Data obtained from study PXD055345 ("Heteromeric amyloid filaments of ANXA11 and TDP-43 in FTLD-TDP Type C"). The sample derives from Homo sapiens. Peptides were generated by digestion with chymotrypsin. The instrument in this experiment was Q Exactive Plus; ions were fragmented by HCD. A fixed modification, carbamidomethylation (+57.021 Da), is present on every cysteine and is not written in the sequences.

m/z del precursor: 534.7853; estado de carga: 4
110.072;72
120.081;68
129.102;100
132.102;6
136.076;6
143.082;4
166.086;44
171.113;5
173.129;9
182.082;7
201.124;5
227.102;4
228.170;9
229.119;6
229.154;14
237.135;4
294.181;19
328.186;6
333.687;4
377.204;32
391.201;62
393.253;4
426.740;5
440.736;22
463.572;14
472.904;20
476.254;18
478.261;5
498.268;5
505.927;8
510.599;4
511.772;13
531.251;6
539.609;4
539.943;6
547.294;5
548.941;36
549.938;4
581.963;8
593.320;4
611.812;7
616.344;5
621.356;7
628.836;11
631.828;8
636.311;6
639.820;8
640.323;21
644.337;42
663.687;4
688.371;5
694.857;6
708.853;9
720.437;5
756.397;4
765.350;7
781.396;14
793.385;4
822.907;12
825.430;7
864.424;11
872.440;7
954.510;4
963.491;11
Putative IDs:
  DSRTALHVAAAEGHVEVVKF [0.99]
Molecular formula: C94H150N28O29 | Calculated mass: 2135.1124 Da | Error: -0.1 ppm | Matched intensity: 65% | Residues the ladder does not order: D1-A5
Assignments:
- y1 +F, 166.086
- y2 +K, 294.181
- y3 +V, 393.253
- y5 +EV, 621.356
- y11(2+), 593.320
- y12(2+) +A, 628.836
- y14(3+) +HV, 498.268
- b5, 531.251
- b6 +L, 644.337
- b7 +H, 781.396
- b7(2+), 391.201
- b8(2+) +V, 440.736
- b9(2+) +A, 476.254
- b10(2+) +A, 511.772
- b11(2+) +A, 547.294
- b12(2+) +E, 611.812
- b13(2+) +G, 640.323
- b14(2+) +H, 708.853
- b14(3+), 472.904
- b15(3+) +V, 505.927
- b16(2+) +E, 822.907
- b16(3+), 548.941
- b17(2+) +V, 872.440
- b17(3+), 581.963
- a6, 616.344
- AA internal, 143.082
- VA internal, 171.113
- VE-CO internal, 201.124
- VK internal, 228.170
- VE internal, 229.119
- HV internal, 237.135
- VEV internal, 328.186
- immonium H, 110.072
- immonium F, 120.081